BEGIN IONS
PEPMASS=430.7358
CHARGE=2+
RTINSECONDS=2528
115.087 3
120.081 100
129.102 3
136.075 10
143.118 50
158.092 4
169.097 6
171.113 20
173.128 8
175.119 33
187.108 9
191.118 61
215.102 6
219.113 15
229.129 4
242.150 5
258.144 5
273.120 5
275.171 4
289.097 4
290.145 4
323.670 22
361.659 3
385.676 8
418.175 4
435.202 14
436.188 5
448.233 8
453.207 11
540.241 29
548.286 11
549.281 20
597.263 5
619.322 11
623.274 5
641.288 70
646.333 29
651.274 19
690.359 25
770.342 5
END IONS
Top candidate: GIAAIC[+57.0215]QK
Conf.: 99%
Modifications: carbamidomethylation on C6; Calculated monoisotopic mass: 859.4586 Da; Precursor mass error: -1.8 ppm; Intensity explained: 23%; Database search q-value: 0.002; Source protein: Hexokinase-2 (HXK2, P83776); Position in protein: 399-406; Taxon: Candida albicans; Precursor neutral mass: 859.457 Da; Peptide ends: one end was not made by the enzyme; Order not shown by the fragments: G1-I2, Q7-K8
Labelled peaks:
| m/z | ion |
|---|---|
| 129.102 | y1-H2O |
| 143.118 | a2 |
| 171.113 | b2 |
| 242.150 | b3 |
| 258.144 | y2-NH3 |
| 275.171 | y2 |
| 418.175 | y3-NH3 |
| 435.202 | y3 |
| 548.286 | y4 |
| 619.322 | y5 |
| 690.359 | y6 |

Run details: Proteolysis was carried out with trypsin. The data were collected using HCD fragmentation.